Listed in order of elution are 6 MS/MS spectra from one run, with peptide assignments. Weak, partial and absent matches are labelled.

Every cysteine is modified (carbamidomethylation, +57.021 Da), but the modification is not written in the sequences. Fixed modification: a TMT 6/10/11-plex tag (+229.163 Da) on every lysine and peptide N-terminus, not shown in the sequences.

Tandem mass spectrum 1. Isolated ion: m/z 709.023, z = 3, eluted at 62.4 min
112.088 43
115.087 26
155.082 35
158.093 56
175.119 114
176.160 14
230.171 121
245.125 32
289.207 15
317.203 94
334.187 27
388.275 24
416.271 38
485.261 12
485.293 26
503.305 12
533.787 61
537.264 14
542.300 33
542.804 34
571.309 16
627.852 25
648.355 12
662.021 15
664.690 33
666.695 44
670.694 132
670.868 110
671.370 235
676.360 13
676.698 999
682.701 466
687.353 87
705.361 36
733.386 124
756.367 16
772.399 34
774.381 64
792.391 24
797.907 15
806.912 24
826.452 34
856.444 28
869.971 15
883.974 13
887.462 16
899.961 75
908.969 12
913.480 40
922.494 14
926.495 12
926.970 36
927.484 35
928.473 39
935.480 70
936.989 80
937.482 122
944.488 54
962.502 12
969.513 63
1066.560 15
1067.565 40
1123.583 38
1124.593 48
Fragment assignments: 175.119: y1 +R, 537.264: y5, 733.386: y7 +PV, 542.300: y10^2 +PPR, 670.868: y13^2 +SLG, 317.203: b1 +S, 416.271: b2 +V, 503.305: b3 +S, 158.093: y1-NH3, 245.125: y2-NH3, 969.513: y9-NH3, 485.261: y9-NH3^2, 1066.560: y10-NH3, 533.787: y10-NH3^2, 1123.583: y11-NH3, 485.293: b3-H2O, 687.353: b5-H3PO4, 774.381: b6-H3PO4, 887.462: b7-H3PO4, 944.488: b8-H3PO4, 289.207: a1, 388.275: a2, 676.360: p-H3PO4^3, 112.088: imm. R-NH3, 230.171: whole tag, 542.804: y10^2 isotope, 1124.593: y11-NH3 isotope
Potential peptides: {"SVSS(ph)DSLGPPRPVSTSSR": "tentative", "SVSSDS(ph)LGPPRPVSTSSR": "tentative"}
Same sequence; the site is what is uncertain.
Observed mass: 2124.047 Da

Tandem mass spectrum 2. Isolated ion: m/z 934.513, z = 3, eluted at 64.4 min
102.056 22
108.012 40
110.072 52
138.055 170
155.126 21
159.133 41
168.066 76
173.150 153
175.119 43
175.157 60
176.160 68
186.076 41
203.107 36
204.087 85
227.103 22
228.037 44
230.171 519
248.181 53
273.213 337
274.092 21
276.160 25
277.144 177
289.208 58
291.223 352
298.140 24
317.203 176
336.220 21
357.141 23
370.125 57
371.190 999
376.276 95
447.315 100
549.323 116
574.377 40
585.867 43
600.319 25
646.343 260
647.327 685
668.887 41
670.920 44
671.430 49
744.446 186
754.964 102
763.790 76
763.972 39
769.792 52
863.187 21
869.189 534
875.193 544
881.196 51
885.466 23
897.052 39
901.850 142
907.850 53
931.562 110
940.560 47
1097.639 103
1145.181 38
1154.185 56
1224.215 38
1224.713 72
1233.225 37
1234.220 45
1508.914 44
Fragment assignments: 376.276: y1 +K, 447.315: y2 +A, 744.446: y5 +PAE, 317.203: b1 +S, 600.319: b4 +PGE, 585.867: y7-H3PO4^2, 670.920: y9-H3PO4^2, 1508.914: y11-H3PO4, 754.964: y11-H3PO4^2, 1097.639: b7-H3PO4, 549.323: b7-H3PO4^2, 668.887: b10-H3PO4^2, 897.052: b12-H3PO4^2, 289.208: a1, 901.850: p-H3PO4^3, 102.056: imm. E, 230.171: whole tag
Potential peptides: {"SPGEAKS(ph)PAAVKS(ph)PAEAK": "firm"}
PTMs: phosphorylation on S7 and phosphorylation on S13
Elemental formula: C106[13C]16H207N25[15N]4O40P2
Explained intensity: 24%
Observed mass: 2800.517 Da

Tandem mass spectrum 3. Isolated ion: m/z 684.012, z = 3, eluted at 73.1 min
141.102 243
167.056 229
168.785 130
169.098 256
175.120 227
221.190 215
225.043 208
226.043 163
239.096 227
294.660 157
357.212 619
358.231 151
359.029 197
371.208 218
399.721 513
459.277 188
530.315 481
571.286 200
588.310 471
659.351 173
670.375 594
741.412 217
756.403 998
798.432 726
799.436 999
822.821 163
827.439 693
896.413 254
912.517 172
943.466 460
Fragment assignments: 175.120: y1 +R, 588.310: y6, 294.660: y6^2, 659.351: y7 +A, 756.403: y8 +P, 827.439: y9 +A, 358.231: b1 +Q, 459.277: b2 +T, 530.315: b3 +A, 896.413: b7, 571.286: y6-NH3, 670.375: b5-H3PO4, 741.412: b6-H3PO4, 798.432: b7-H3PO4, 141.102: int. AP-CO, 169.098: int. AP
Potential peptides: {"QTAAS(ph)AGLVDAPAPSAASR": "firm"}
PTMs: phosphorylation on S5
Elemental formula: C80[13C]4H142N24[15N]O32P
Explained intensity: 57%
Observed mass: 2049.014 Da

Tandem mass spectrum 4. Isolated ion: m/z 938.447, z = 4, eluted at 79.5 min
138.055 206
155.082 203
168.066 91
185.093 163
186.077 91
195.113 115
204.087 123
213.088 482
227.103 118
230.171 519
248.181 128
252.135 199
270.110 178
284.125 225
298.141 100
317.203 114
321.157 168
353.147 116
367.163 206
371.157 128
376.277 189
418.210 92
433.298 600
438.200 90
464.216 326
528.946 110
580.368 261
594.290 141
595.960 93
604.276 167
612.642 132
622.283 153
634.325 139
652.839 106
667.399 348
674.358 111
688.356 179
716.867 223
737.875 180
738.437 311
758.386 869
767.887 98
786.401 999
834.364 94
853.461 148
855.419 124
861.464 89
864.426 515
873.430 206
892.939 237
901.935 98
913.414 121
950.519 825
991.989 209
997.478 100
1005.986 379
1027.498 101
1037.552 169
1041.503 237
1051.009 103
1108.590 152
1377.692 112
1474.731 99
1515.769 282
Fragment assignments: 376.277: y1 +K, 433.298: y2 +G, 580.368: y3 +F, 667.399: y4 +S, 738.437: y5 +A, 853.461: y6 +D, 950.519: y7 +P, 1037.552: y8 +S, 1108.590: y9 +A, 1377.692: y12 +GPD, 1474.731: y13 +P, 737.875: y13^2, 786.401: y14^2 +P, 317.203: b1 +S, 634.325: b4 +STE, 861.464: b6 +AR, 652.839: b11^2, 688.356: b12^2 +A, 716.867: b13^2 +G, 913.414: b16^2 +T(ph)PD, 1515.769: b14-H3PO4, 758.386: b14-H3PO4^2, 864.426: b16-H3PO4^2, 892.939: b17-H3PO4^2, 1005.986: b19-H3PO4^2, 1041.503: b20-H3PO4^2, 155.082: int. PG, 185.093: int. SP, 195.113: int. PP, 213.088: int. PD, 227.103: int. PE, 252.135: int. PPG, 270.110: int. PDG, 284.125: int. GPE, 298.141: int. PEA, 367.163: int. PDGP, 371.157: int. PDAS, 438.200: int. PGPDA, 464.216: int. PPGPD, 230.171: whole tag
Potential peptides: {"SSTEARPGTSTAGT(ph)PDGPEAPPGPDASPDASFGK": "firm"}
PTMs: phosphorylation on T14
Elemental formula: C150[13C]8H247N40[15N]2O61P
Explained intensity: 78%
Observed mass: 3749.759 Da

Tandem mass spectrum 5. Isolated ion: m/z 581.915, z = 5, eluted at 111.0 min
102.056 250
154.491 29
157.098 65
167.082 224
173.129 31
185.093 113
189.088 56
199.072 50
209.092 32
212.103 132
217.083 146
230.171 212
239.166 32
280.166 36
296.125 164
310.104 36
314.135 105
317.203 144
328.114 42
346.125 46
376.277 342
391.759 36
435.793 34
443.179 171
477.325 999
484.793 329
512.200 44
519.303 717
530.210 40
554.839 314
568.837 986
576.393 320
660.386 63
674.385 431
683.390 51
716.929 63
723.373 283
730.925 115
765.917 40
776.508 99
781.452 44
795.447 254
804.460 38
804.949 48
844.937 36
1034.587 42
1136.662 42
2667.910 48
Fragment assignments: 376.277: y1 +K, 477.325: y2 +T, 239.166: y2^2, 576.393: y3 +V, 776.508: y5 +SL, 1034.587: y7 +EE, 317.203: b1 +S, 391.759: b5^2, 484.793: b7^2 +AD, 723.373: b11^2, 519.303: b8-H3PO4^2, 1136.662: b9-H3PO4, 568.837: b9-H3PO4^2, 674.385: b11-H3PO4^2, 730.925: b12-H3PO4^2, 795.447: b13-H3PO4^2, 157.098: int. PS-CO, 167.082: int. PS-H2O, 185.093: int. PS, 189.088: int. SE-CO, 199.072: int. SE-H2O, 212.103: int. PN, 217.083: int. SE, 296.125: int. EPS-H2O, 314.135: int. EPS, 328.114: int. SEE-H2O, 346.125: int. SEE, 443.179: int. EPSE, 530.210: int. PSEES, 102.056: imm. E, 230.171: whole tag
Potential peptides: {"SPVLRADS(ph)VPNLEPSEESLVTK": "firm"}
PTMs: phosphorylation on S8
Elemental formula: C118[13C]8H212N29[15N]2O44P
Explained intensity: 88%
Observed mass: 2904.539 Da

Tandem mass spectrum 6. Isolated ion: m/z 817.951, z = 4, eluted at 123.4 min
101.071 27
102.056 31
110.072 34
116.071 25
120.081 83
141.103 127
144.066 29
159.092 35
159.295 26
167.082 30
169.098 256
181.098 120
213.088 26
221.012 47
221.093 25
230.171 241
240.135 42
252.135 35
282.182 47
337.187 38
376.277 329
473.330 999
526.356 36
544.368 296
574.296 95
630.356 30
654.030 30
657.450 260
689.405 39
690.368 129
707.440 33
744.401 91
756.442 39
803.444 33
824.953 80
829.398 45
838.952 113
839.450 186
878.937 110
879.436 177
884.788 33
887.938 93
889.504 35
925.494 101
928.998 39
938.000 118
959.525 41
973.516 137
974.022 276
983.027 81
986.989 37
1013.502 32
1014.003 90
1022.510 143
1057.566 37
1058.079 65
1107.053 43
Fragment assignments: 376.277: y1 +K, 473.330: y2 +P, 544.368: y3 +A, 657.450: y4 +I, 887.938: b14^2, 986.989: b16^2 +PT, 1022.510: b17^2 +A, 526.356: y3-H2O, 839.450: b6-NH3, 925.494: b7-H3PO4, 829.398: b13-H2O^2, 838.952: b14-H3PO4^2, 878.937: b14-H2O^2, 938.000: b16-H3PO4^2, 973.516: b17-H3PO4^2, 1013.502: b17-H2O^2, 1014.003: b17-NH3^2, 1057.566: b19-H3PO4^2, 141.103: int. AP-CO, 169.098: int. AP, 240.135: int. APA, 282.182: int. PAL, 101.071: imm. Q, 102.056: imm. E, 230.171: whole tag, 879.436: b14-H2O^2 isotope, 974.022: b17-H3PO4^2 isotope
Potential peptides: {"QEAGQIS(ph)PNRPTSVPTAPALSSIIAPK": "fair", "QEAGQISPNRPTS(ph)VPTAPALSSIIAPK": "speculative"}
Same sequence; the site is what is uncertain.
Observed mass: 3267.775 Da

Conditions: Species sampled: Mus musculus. Sample details: method: TMT labelled, phosphopeptide enrichment, LC-MS/MS. The proteins were cleaved with trypsin. Acquired with HCD fragmentation.